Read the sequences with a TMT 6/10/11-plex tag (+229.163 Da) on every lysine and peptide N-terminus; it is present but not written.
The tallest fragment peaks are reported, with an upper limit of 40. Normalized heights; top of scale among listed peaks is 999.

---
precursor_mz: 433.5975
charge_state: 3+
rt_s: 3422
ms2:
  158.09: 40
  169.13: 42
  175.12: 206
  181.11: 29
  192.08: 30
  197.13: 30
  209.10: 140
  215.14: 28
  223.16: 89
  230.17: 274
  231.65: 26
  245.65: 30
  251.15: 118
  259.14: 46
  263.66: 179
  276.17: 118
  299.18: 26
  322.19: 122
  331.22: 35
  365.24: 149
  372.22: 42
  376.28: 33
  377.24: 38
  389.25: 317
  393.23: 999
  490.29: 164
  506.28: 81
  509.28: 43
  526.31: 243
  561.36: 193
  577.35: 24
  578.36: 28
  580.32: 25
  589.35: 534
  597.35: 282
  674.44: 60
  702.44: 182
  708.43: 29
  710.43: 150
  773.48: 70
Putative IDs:
* YPVLAHLTR (99%)
Modified residues: only the fixed ones; Formula: C58[13C]4H100N15[15N]O14; Calculated mass: 1297.7709 Da; Error: -0.2 ppm; Bond coverage: 8 of 8; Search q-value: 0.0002; Order not shown by the fragments: none
Assigned peaks: {"158.09": "y1-NH3", "169.13": "int. PV-CO", "175.12": "y1", "181.11": "int. AH-CO", "197.13": "int. PV", "209.10": "int. AH", "215.14": "int. LT", "223.16": "int. HL-CO", "230.17": "cleaved tag", "251.15": "int. HL", "259.14": "y2-NH3", "263.66": "y4++", "276.17": "y2", "299.18": "y5++", "322.19": "int. LAH", "365.24": "a1", "372.22": "y3-NH3", "389.25": "y3", "393.23": "b1", "490.29": "b2", "509.28": "y4-NH3", "526.31": "y4", "561.36": "a3", "580.32": "y5-NH3", "589.35": "b3", "597.35": "y5", "674.44": "a4", "702.44": "b4", "710.43": "y6", "773.48": "b5"}

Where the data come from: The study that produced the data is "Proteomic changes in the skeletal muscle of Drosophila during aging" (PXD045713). Species: Drosophila melanogaster. Sample details: run type: fraction series; strain: w1118; material: thorax (skeletal muscle), male; mixed conditions: age 1 week and 8 weeks; fraction: 13. Enzyme: trypsin. The peptide ions were fragmented by HCD; the mass spectrometer was Orbitrap Fusion.